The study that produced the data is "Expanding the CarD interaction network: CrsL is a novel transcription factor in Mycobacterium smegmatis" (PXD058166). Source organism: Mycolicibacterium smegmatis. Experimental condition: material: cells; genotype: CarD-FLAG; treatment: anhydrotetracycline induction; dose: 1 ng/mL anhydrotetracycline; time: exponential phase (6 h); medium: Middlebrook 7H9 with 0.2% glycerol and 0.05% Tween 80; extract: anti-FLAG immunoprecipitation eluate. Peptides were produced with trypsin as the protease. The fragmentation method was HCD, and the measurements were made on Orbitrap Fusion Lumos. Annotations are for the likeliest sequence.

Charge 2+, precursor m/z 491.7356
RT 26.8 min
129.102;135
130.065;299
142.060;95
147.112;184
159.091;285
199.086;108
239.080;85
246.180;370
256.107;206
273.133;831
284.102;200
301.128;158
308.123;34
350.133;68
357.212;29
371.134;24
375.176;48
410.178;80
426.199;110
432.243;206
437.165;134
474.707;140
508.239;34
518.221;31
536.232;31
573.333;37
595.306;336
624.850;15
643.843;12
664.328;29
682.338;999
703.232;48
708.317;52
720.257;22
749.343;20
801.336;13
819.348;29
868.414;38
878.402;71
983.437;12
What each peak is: {"682.338": "y6", "273.133": "a2", "246.180": "y2", "595.306": "y5", "159.091": "imm. W", "432.243": "y4", "284.102": "b2-17", "147.112": "y1", "301.128": "b2", "129.102": "y1-18", "437.165": "int SYGE", "426.199": "y7-17^2", "350.133": "int YGE", "868.414": "y7", "308.123": "int SYG", "357.212": "y3-18", "664.328": "y6-18", "371.134": "b3-17", "720.257": "b6-17"}
Putative IDs:
1. NWSYGEVK [99%]
Modifications: none
Chemical formula: C45H63N11O14
Calculated mass: 981.4556 Da
Precursor mass error: +1.1 ppm
Intensity explained: 74%
Cleavages seen: 6 of 7
Species: Mycolicibacterium smegmatis
Residues the ladder does not order: G5-E6